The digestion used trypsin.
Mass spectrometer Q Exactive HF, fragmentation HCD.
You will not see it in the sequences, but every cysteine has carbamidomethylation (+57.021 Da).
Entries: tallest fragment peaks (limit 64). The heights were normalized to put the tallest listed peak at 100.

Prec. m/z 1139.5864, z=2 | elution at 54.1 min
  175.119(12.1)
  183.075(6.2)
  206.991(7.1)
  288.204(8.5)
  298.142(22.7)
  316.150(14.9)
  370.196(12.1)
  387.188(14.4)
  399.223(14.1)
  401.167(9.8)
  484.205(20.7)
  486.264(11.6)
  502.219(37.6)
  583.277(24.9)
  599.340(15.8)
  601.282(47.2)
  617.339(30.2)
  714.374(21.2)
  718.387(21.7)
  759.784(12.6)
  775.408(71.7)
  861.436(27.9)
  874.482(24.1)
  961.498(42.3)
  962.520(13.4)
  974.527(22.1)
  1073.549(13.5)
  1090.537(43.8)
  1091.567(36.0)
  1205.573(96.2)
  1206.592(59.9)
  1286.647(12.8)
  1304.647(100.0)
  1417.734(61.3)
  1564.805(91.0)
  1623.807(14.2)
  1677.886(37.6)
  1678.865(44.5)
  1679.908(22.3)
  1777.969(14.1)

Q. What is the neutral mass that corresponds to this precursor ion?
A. Computed: 2277.158 Da. Method: (m/z − 1.00728) × 2.

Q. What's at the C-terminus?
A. R, that is, arginine.

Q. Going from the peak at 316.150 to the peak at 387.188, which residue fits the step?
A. The difference is 71.038, which corresponds to alanine (A), residue mass 71.037.

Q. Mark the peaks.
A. 175.12: y1+; 288.20: y2+; 617.34: y5+; 718.39: y6+; 775.41: y7+; 874.48: y8+; 961.50: y9+; 1090.54: y10+; 1205.57: y11+; 1304.65: y12+; 1417.73: y13+; 1564.81: y14+; 1677.89: y15+; 316.15: b3+; 387.19: b4+; 502.22: b5+; 601.28: b6+; 714.37: b7+; 861.44: b8+; 974.53: b9+; 1286.65: y12-H2O+; 1073.55: y20-NH3++; 298.14: b3-H2O+; 484.21: b5-H2O+; 583.28: b6-H2O+; 399.22: internal LADV

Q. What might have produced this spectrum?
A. DSLADVIFLVDESVGTSQNLR
Estimated confidence: secure
Alternatives: n/a

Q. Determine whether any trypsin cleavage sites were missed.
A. None were missed.

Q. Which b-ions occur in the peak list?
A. b3, b4, b5, b6, b7, b8 and b9.

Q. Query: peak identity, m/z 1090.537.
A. The m/z 1090.537 peak is y10+, meaning the last 10 residues (ESVGTSQNLR), charge 1+.

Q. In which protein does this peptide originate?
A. Collagen alpha-5(VI) chain (COL6A5, A0A8D1H7U8), residues 227 to 247; number of other genes with the same peptide: 12.